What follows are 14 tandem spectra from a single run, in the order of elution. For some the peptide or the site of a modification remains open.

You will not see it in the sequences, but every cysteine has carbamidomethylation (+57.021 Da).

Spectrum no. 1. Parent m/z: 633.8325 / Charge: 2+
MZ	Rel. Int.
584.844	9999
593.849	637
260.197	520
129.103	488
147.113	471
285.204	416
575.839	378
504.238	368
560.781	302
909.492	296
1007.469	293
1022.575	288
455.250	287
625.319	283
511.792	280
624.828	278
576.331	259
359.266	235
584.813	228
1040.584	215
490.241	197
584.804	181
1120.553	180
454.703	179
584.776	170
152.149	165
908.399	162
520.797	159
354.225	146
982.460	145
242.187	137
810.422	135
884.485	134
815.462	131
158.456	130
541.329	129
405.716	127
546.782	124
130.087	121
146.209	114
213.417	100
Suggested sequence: RKS(ph)QEAQVLK
P(correct): 0.99
Annotated peaks: y1-H2O+ (129.103) | y1-NH3+ (130.087) | y1+ (147.113) | y2-H2O+ (242.187) | y2+ (260.197) | b2+ (285.204) | b3-H3PO4+ (354.225) | y3+ (359.266) | b7-H3PO4++ (405.716) | b7++ (454.703) | b8-H3PO4++ (455.250) | b8++ (504.238) | b9-H3PO4++ (511.792) | y9-H2O++ (546.782) | b9++ (560.781) | p-H3PO4++ (584.844) | p-H2O++ (624.828) | p-NH3++ (625.319) | b7-H3PO4+ (810.422) | y7+ (815.462) | y8-H3PO4+ (884.485) | b7+ (908.399) | b8-H3PO4+ (909.492) | y8+ (982.460) | b8+ (1007.469) | b9-H3PO4+ (1022.575) | b9+ (1120.553)

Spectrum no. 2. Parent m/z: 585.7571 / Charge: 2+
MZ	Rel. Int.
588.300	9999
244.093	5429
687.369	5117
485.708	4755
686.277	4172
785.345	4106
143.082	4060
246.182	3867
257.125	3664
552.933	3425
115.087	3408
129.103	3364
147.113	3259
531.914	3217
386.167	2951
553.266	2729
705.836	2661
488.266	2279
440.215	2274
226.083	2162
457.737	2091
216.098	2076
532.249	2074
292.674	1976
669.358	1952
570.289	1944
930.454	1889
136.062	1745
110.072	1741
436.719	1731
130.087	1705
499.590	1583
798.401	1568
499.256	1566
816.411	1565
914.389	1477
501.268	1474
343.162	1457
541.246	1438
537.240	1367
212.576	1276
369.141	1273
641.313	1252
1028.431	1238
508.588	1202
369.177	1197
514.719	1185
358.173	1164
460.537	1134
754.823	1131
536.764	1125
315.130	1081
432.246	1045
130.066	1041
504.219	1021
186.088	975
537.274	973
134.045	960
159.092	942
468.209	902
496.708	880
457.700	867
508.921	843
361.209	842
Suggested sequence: AANEVSS(ph)ADVK
P(correct): 0.95
Annotated peaks: a2+ (115.087) | y1-H2O+ (129.103) | y1-NH3+ (130.087) | b2+ (143.082) | y1+ (147.113) | internal AN (186.088) | internal NE-CO (216.098) | internal NE-H2O (226.083) | internal NE (244.093) | y2+ (246.182) | b3+ (257.125) | internal ANE (315.130) | internal NEV (343.162) | a4+ (358.173) | y3+ (361.209) | b4-NH3+ (369.141) | b4+ (386.167) | y4+ (432.246) | y8++ (457.700) | b5-NH3+ (468.209) | y5-H3PO4+ (501.268) | y9++ (514.719) | p-H3PO4++ (536.764) | y6-H3PO4+ (588.300) | y6+ (686.277) | y7-H3PO4+ (687.369) | y7+ (785.345) | y8-H3PO4+ (816.411) | y8+ (914.389) | y9-H3PO4+ (930.454) | y9+ (1028.431)

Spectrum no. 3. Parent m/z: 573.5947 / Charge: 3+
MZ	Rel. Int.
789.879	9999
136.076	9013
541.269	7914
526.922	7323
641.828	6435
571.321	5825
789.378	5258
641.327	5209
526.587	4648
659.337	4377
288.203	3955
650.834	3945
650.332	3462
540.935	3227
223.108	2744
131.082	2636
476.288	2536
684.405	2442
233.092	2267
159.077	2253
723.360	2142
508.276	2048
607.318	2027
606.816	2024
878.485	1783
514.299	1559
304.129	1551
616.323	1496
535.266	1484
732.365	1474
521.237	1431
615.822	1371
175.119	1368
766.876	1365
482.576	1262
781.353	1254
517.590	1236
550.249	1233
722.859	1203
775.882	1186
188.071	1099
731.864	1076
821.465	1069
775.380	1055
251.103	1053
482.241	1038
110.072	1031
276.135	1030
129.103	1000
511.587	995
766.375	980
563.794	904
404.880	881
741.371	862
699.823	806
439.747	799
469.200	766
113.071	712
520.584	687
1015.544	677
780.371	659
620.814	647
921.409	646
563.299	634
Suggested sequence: ASYS(ph)SQHGHLGPELR
P(correct): 0.55
Other candidates: ASYSS(ph)QHGHLGPELR (0.40)
Positional isomers that this scan does not fully resolve.
Annotated peaks, taking the likeliest candidate: immonium H (110.072) | a2+ (131.082) | immonium Y (136.076) | b2+ (159.077) | y1+ (175.119) | y2+ (288.203) | b3-H2O+ (304.129) | y8++ (439.747) | b9-H3PO4++ (469.200) | y9++ (508.276) | y4+ (514.299) | p-H3PO4+++ (540.935) | y10-H2O++ (563.299) | y10-NH3++ (563.794) | y5+ (571.321) | y11-H2O++ (606.816) | y11-H2O++ isotope (607.318) | y11++ (615.822) | y11++ isotope (616.323) | y12-H3PO4++ (650.332) | y12-H3PO4++ isotope (650.834) | y6+ (684.405) | y13-H3PO4++ (731.864) | y13-H3PO4++ isotope (732.365) | y14-H3PO4++ (775.380) | y14-H3PO4++ isotope (775.882) | y7+ (821.465) | y8+ (878.485) | y9+ (1015.544)

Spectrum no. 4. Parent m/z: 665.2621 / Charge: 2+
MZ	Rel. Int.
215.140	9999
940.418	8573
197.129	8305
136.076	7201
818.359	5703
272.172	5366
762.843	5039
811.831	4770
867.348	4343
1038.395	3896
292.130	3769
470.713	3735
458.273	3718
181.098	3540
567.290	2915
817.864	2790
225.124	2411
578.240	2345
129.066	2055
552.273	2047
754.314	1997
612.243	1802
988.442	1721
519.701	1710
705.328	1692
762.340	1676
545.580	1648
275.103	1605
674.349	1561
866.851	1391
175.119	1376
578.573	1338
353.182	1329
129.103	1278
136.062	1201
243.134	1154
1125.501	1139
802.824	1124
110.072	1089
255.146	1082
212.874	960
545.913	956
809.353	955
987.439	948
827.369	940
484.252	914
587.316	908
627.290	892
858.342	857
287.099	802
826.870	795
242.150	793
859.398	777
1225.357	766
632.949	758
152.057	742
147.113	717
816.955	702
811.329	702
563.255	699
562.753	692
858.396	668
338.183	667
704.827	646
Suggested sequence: YQPSEYGS(ph)YR
P(correct): 0.70
Other candidates: YQPS(ph)EYGSYR (0.20)
Positional isomers that this scan does not fully resolve.
Annotated peaks, taking the likeliest candidate: immonium Y (136.076) | y1+ (175.119) | b2-NH3+ (275.103) | b2+ (292.130) | y2+ (338.183) | y8-H3PO4++ (470.713) | y8++ (519.701) | y5-H3PO4+ (627.290) | y8-H3PO4+ (940.418) | y8+ (1038.395)

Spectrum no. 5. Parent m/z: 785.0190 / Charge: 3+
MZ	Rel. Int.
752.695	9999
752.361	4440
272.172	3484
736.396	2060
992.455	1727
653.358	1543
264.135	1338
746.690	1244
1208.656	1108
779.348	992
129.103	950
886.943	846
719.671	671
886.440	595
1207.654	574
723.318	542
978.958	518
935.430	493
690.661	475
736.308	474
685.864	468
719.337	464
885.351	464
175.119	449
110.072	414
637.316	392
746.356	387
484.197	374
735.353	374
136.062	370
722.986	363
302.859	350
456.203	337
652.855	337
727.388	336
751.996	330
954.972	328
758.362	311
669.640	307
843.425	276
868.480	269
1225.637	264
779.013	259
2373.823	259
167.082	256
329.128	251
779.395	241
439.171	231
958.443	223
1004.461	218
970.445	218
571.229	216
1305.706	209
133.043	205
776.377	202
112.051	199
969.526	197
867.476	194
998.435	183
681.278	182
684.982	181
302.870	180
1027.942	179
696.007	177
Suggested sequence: VSCHSQADLQGPYSDRIS(ph)PR
P(correct): 0.90
Annotated peaks: immonium H (110.072) | immonium C(cam) (133.043) | y1+ (175.119) | y2+ (272.172) | b3-H2O+ (329.128) | y3+ (439.171) | a4+ (456.203) | b4+ (484.197) | b5+ (571.229) | y17+++ (669.640) | b6-H2O+ (681.278) | y12-H3PO4++ (685.864) | y18+++ (722.986) | y18+++ isotope (723.318) | y19+++ (751.996) | p-H3PO4+++ (752.361) | p-H3PO4+++ isotope (752.695) | p-H2O+++ (779.013) | p-NH3+++ (779.348) | b8+ (885.351) | y16-H3PO4++ (886.440) | y16-H3PO4++ isotope (886.943) | y16++ (935.430) | y17-H3PO4++ (954.972) | a9+ (970.445) | b18-H3PO4++ (992.455) | b9+ (998.435)

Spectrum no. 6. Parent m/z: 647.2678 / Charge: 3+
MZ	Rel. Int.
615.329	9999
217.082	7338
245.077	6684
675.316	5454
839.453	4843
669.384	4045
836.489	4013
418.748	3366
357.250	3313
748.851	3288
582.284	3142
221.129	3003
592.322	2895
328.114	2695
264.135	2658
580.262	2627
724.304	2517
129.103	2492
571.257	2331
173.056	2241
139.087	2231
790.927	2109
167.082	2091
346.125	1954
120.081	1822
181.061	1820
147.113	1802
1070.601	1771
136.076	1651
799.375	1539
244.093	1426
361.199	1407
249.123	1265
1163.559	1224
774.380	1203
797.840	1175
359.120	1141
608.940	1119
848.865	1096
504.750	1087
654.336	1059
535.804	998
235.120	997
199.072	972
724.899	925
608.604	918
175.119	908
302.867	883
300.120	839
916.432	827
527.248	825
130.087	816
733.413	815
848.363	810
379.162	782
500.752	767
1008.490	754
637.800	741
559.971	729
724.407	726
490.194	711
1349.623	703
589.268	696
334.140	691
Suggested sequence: DETFGEYS(ph)DSDEKPLK
P(correct): 0.60
Other candidates: DETFGEYSDS(ph)DEKPLK (0.30)
Positional isomers that this scan does not fully resolve.
Annotated peaks, taking the likeliest candidate: immonium F (120.081) | y1-H2O+ (129.103) | y1-NH3+ (130.087) | immonium Y (136.076) | y1+ (147.113) | a2+ (217.082) | b2+ (245.077) | b3-H2O+ (328.114) | internal FGE (334.140) | b3+ (346.125) | y3+ (357.250) | y9-H3PO4++ (500.752) | y10-H3PO4++ (582.284) | y12-H3PO4++ (675.316) | y12++ (724.304) | y13-H3PO4++ (748.851) | y13++ (797.840) | y14-H3PO4++ (799.375) | y14++ (848.363) | y14++ isotope (848.865) | y10-H3PO4+ (1163.559) | y12-H3PO4+ (1349.623)

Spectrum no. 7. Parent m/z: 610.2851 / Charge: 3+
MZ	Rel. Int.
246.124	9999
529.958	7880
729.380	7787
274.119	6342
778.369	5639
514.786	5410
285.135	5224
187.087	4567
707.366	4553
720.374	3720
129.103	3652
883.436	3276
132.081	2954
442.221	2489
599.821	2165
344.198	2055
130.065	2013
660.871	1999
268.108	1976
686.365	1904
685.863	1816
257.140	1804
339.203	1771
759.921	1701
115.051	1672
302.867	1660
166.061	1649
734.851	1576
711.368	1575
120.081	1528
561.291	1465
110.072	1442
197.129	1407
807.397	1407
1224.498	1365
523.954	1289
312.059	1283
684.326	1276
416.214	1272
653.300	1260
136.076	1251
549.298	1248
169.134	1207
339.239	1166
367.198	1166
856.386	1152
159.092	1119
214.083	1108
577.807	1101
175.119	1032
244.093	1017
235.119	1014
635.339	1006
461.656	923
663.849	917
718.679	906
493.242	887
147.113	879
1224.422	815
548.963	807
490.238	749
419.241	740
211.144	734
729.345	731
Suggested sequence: SWSTATS(ph)PLGGERPFR
P(correct): 0.98
Annotated peaks: immonium F (120.081) | immonium W (159.092) | y1+ (175.119) | internal GGE (244.093) | a2+ (246.124) | b2+ (274.119) | y3+ (419.241) | y13+++ (490.238) | y9++ (514.786) | y10-H3PO4++ (549.298) | y11-H3PO4++ (599.821) | y12-H3PO4++ (635.339) | y12++ (684.326) | y13-H3PO4++ (685.863) | y13-H3PO4++ isotope (686.365) | y14-H3PO4++ (729.380) | y13++ (734.851) | y14++ (778.369)

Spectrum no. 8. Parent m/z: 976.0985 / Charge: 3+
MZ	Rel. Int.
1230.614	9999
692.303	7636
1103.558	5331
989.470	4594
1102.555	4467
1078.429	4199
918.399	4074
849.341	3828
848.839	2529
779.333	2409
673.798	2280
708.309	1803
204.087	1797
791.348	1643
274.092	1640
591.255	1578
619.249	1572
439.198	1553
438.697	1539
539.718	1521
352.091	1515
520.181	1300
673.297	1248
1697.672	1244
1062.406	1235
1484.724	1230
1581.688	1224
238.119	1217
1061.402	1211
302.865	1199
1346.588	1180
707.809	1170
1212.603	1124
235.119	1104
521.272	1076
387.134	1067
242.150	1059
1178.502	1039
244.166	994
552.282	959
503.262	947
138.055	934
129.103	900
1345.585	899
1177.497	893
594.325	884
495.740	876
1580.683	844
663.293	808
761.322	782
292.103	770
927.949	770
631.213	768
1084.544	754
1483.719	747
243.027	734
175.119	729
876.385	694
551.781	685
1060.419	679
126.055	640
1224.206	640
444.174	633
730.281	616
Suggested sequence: HPTPGSSDPLIQPSS(ph)PAVCPEPPSS(ph)PK
P(correct): 0.65
Other candidates: HPTPGSSDPLIQPSS(ph)PAVCPEPPS(ph)SPK (0.20); HPTPGSSDPLIQPS(ph)SPAVCPEPPSS(ph)PK (0.05)
Positional isomers that this scan does not fully resolve.
Annotated peaks, taking the likeliest candidate: y1-H2O+ (129.103) | b2+ (235.119) | internal IQ (242.150) | y2+ (244.166) | internal PSS(ph) (352.091) | internal CPE (387.134) | b9++ (438.697) | b9++ isotope (439.198) | internal PGSSD (444.174) | internal PSS(ph)PA (520.181) | y9++ (539.718) | b11++ (551.781) | y6-H3PO4+ (594.325) | internal PSS(ph)PAV (619.249) | y12++ (673.297) | y6+ (692.303) | y13-H3PO4++ (707.809) | y13-H3PO4++ isotope (708.309) | b8-H2O+ (761.322) | b8+ (779.333) | b15++ (791.348) | y15++ (848.839) | y15++ isotope (849.341) | b9+ (876.385) | y8+ (918.399) | b10+ (989.470) | y9-H2O+ (1060.419) | y9-NH3+ (1061.402) | y9-NH3+ isotope (1062.406) | y9+ (1078.429) | b11-H2O+ (1084.544) | b11+ (1102.555) | b11+ isotope (1103.558) | y10+ (1177.497) | y10+ isotope (1178.502) | b12-H2O+ (1212.603) | b12+ (1230.614) | y12+ (1345.585) | y25++ (1346.588) | b15-H3PO4+ (1483.719) | b15-H3PO4+ isotope (1484.724) | b15+ (1581.688)

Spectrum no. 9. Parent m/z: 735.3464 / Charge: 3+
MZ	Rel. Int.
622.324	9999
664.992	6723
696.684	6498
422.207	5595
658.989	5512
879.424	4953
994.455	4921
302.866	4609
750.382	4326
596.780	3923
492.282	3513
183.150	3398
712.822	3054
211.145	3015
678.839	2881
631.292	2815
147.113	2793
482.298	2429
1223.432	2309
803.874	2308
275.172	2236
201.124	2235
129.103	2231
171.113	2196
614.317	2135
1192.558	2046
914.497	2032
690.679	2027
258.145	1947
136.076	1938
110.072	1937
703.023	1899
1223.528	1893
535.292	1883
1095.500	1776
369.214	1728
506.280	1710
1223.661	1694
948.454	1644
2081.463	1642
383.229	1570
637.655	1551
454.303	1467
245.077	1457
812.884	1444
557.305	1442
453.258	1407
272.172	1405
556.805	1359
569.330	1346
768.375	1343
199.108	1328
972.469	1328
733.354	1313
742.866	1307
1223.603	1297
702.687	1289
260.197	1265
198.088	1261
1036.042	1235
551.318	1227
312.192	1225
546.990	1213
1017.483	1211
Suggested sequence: LPTAVSLYS(ph)PTDEQSIM(ox)QK
P(correct): 0.99
Annotated peaks: y1-H2O+ (129.103) | immonium Y (136.076) | y1+ (147.113) | internal AV (171.113) | a2+ (183.150) | internal PT (199.108) | internal SL (201.124) | b2+ (211.145) | internal DE (245.077) | y2-NH3+ (258.145) | y2+ (275.172) | b3+ (312.192) | internal PTAV (369.214) | b4+ (383.229) | y3+ (422.207) | a5+ (454.303) | b5+ (482.298) | y4+ (535.292) | b6-H2O+ (551.318) | b6+ (569.330) | y10++ (596.780) | y5+ (622.324) | y11-H3PO4++ (631.292) | p-H3PO4+++ (702.687) | p-H3PO4+++ isotope (703.023) | y12-H3PO4++ (712.822) | y6-NH3+ (733.354) | y6+ (750.382) | y14-H3PO4++ (812.884) | y7+ (879.424) | b9-H3PO4+ (914.497) | y17-H3PO4++ (948.454) | y8+ (994.455) | y9+ (1095.500) | y10+ (1192.558)

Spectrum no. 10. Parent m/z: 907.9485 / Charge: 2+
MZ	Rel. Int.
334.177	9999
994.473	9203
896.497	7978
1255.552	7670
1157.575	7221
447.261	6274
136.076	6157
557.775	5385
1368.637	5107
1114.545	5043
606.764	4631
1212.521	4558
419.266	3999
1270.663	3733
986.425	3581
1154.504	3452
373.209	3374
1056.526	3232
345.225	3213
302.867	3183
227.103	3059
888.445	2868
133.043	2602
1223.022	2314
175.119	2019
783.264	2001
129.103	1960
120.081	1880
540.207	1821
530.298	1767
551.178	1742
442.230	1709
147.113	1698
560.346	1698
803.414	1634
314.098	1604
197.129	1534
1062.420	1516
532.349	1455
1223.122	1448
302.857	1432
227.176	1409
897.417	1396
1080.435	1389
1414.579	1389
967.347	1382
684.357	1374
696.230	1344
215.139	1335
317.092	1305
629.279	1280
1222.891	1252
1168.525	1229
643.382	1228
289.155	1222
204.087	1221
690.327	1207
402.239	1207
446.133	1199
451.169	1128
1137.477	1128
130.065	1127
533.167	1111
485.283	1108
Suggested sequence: LGYILTCPSNLGT(ph)GLR
P(correct): 0.85
Other candidates: LGYILTCPS(ph)NLGTGLR (0.10)
Positional isomers that this scan does not fully resolve.
Annotated peaks, taking the likeliest candidate: immonium C(cam) (133.043) | immonium Y (136.076) | y1+ (175.119) | internal LT-H2O (197.129) | internal LT (215.139) | internal IL (227.176) | b3+ (334.177) | y3+ (345.225) | a4+ (419.266) | b4+ (447.261) | y5-H3PO4+ (485.283) | a5+ (532.349) | b5+ (560.346) | b6-H2O+ (643.382) | b7-H2O+ (803.414) | y9-H3PO4+ (896.497) | y8+ (897.417) | y9+ (994.473) | y10-H3PO4+ (1056.526) | y10-NH3+ (1137.477) | y10+ (1154.504) | y11-H3PO4+ (1157.575) | y11+ (1255.552) | y12-H3PO4+ (1270.663) | y12+ (1368.637)

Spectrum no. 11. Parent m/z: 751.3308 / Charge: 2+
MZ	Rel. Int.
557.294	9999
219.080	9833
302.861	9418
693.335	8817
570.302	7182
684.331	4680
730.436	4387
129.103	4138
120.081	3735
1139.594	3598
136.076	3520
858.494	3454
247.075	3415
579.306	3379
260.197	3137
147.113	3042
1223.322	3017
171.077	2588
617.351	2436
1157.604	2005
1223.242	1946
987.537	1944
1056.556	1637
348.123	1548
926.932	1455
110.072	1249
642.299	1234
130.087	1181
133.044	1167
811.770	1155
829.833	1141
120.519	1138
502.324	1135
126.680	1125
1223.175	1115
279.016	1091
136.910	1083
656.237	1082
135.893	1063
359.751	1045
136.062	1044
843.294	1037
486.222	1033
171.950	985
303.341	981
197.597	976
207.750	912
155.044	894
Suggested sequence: DMTS(ph)EQLDEILK
P(correct): 0.98
Annotated peaks: y1-H2O+ (129.103) | y1-NH3+ (130.087) | y1+ (147.113) | a2+ (219.080) | b2+ (247.075) | y2+ (260.197) | b3+ (348.123) | internal EQLD (486.222) | y4+ (502.324) | y10-H3PO4++ (579.306) | y5+ (617.351) | y6+ (730.436) | y7+ (858.494) | y8+ (987.537) | y9-H3PO4+ (1056.556) | y10-H3PO4+ (1157.604)

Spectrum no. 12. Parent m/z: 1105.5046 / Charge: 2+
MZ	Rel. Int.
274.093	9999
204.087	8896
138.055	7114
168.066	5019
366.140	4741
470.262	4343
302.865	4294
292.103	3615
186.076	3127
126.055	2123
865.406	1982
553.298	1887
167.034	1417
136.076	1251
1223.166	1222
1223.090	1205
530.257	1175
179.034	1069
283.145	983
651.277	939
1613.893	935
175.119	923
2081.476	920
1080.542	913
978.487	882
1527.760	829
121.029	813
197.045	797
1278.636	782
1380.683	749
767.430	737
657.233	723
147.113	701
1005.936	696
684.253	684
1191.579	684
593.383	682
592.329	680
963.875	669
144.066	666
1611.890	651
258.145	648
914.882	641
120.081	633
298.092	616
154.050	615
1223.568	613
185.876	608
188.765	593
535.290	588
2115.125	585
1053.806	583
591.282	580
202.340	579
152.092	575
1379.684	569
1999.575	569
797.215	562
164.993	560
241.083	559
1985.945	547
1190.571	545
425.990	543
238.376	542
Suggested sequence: YFDEEFTAQTITIT(ph)PPEK
P(correct): 0.90
Annotated peaks: immonium F (120.081) | immonium Y (136.076) | y1+ (147.113) | y2-H2O+ (258.145) | a2+ (283.145) | y4+ (470.262) | y5-H3PO4+ (553.298) | y5+ (651.277) | b5+ (684.253) | y7-H3PO4+ (767.430) | y7+ (865.406) | y8+ (978.487) | y10-NH3+ (1190.571) | y10-NH3+ isotope (1191.579) | y11+ (1278.636) | y12+ (1379.684) | y12+ isotope (1380.683)

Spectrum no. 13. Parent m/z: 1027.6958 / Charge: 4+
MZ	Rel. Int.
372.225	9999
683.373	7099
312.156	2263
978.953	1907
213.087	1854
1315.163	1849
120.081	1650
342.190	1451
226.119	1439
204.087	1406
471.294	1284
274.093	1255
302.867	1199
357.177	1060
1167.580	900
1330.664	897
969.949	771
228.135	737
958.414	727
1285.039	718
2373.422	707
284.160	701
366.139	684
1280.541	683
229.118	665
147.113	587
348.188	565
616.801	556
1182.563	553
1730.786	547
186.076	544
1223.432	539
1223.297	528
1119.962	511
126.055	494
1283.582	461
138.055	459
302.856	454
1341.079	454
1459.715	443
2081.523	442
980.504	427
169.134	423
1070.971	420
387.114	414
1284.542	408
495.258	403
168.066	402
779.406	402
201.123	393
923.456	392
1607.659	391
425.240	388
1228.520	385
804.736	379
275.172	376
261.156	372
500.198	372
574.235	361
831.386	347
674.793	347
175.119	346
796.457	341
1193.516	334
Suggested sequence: VEQPVPDHSELVEDSS(ph)PDSEPVDLFSDDS(ph)IPDVPQK
P(correct): 0.65
Other candidates: VEQPVPDHSELVEDSSPDS(ph)EPVDLFSDDS(ph)IPDVPQK (0.15); VEQPVPDHSELVEDS(ph)SPDSEPVDLFSDDS(ph)IPDVPQK (0.05); anything else (0.15)
Positional isomers that this scan does not fully resolve.
Annotated peaks, taking the likeliest candidate: immonium F (120.081) | y1+ (147.113) | a2+ (201.123) | internal PD (213.087) | internal QP (226.119) | b2+ (229.118) | y2+ (275.172) | internal VPD (312.156) | y6++ (342.190) | b3+ (357.177) | y3+ (372.225) | internal PVDL (425.240) | y4+ (471.294) | y6+ (683.373) | y7+ (796.457) | b15++ (831.386) | y9-H3PO4+ (980.504) | b20-H2O++ (1119.962) | y11-H3PO4+ (1182.563) | y10+ (1193.516) | y11+ (1280.541) | b23++ (1284.542) | b23++ isotope (1285.039) | b12+ (1330.664) | b24++ (1341.079) | b13+ (1459.715) | b29-H3PO4++ (1607.659) | b16-H3PO4+ (1730.786)

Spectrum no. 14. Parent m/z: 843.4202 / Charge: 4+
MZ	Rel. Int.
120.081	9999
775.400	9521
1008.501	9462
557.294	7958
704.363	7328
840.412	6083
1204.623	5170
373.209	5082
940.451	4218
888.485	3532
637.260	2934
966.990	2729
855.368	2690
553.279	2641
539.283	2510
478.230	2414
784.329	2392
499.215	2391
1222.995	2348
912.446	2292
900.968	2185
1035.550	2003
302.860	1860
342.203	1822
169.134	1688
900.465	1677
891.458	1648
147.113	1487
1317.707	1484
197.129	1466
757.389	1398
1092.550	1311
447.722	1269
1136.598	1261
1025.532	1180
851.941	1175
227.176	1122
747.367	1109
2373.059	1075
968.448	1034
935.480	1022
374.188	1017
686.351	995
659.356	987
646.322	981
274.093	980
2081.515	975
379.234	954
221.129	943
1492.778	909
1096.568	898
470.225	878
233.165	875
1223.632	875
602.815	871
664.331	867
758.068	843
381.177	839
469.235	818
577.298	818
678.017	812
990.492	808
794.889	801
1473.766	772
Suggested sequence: ILDPNTGEPAPVLSS(ph)PPPADVSTFLAFPSPEK
P(correct): 0.90
Other candidates: ILDPNTGEPAPVLS(ph)SPPPADVSTFLAFPSPEK (0.10)
Positional isomers that this scan does not fully resolve.
Annotated peaks, taking the likeliest candidate: immonium F (120.081) | y1+ (147.113) | internal PV-CO (169.134) | internal PV (197.129) | b2+ (227.176) | b3+ (342.203) | y3+ (373.209) | internal PPAD (381.177) | internal PADVS (470.225) | internal PPPAD (478.230) | internal PNTGE (499.215) | y5-H2O+ (539.283) | y5+ (557.294) | internal PPPADV (577.298) | y6-H2O+ (686.351) | y6+ (704.363) | y7-H2O+ (757.389) | y7+ (775.400) | b8+ (840.412) | y16++ (851.941) | y8+ (888.485) | y17-H2O++ (891.458) | y17++ (900.465) | y17++ isotope (900.968) | b10-H2O+ (990.492) | b10+ (1008.501) | y9+ (1035.550) | y10+ (1136.598) | b12+ (1204.623) | y11+ (1223.632) | b13+ (1317.707) | b15-H3PO4+ (1473.766)

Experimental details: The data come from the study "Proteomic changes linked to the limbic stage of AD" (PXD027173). Species: Homo sapiens. Conditions of this sample: material: brain tissue, entorhinal cortex; clinical group: Alzheimer's disease (Braak stage III-IV); extract: Fe(III)-IMAC phosphopeptide enrichment. The proteins underwent trypsin digestion. These are HCD spectra acquired on Q Exactive HF.